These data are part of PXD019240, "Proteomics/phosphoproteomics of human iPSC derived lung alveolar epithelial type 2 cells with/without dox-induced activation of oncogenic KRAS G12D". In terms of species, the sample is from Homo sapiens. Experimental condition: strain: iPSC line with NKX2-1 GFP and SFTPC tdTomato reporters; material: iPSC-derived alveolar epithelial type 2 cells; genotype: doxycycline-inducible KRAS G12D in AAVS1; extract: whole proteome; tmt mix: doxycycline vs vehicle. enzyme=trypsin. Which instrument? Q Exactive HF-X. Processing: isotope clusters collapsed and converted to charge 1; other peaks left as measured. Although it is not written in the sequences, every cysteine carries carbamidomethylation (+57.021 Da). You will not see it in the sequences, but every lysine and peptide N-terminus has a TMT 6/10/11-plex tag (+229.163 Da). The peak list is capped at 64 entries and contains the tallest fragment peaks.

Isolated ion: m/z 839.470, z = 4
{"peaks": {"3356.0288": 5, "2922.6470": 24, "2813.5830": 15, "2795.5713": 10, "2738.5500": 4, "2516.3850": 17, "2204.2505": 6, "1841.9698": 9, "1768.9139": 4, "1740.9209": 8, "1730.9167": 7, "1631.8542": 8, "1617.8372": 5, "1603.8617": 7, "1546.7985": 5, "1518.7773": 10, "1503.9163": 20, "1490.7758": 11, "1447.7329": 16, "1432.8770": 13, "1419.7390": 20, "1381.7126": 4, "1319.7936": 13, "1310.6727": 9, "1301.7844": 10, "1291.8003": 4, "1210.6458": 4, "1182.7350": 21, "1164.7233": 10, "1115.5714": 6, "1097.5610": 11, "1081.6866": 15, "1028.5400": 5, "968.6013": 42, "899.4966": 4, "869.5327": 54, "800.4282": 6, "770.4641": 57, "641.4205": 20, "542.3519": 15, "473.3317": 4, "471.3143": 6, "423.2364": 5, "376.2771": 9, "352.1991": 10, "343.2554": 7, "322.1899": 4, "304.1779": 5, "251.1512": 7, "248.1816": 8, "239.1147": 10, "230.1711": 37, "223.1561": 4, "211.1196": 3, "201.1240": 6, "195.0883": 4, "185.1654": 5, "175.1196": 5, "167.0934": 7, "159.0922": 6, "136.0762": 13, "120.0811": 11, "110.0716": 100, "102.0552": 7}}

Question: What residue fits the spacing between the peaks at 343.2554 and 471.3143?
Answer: The match is glutamine (Q): gap 128.0589, residue mass 128.0586.

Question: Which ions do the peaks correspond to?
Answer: 343.26 (b1), 471.31 (b2), 542.35 (b3), 641.42 (b4), 770.46 (b5), 869.53 (b6), 968.60 (b7), 1081.69 (b8), 1182.74 (b9), 1319.79 (b10), 1432.88 (b11), 1503.92 (b12), 2813.58 (b22), 1164.72 (b9-H2O), 1301.78 (b10-H2O), 2738.55 (b21-H2O), 2795.57 (b22-H2O), 1291.80 (a10), 167.09 (int. GH-CO), 195.09 (int. GH), 201.12 (int. IS), 211.12 (int. TH-CO), 223.16 (int. HL-CO), 239.11 (int. TH), 251.15 (int. HL), 322.19 (int. HLA), 352.20 (int. ITH), 423.24 (int. THLA), 102.06 (Imm-E), 110.07 (Imm-H), 159.09 (Imm-W), 230.17 (whole tag)

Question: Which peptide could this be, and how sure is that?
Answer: LQAVEVVITHLAPGTKHETWSGHVISS
Estimated probability: 0.98

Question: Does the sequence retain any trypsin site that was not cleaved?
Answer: 1 skipped, after K16.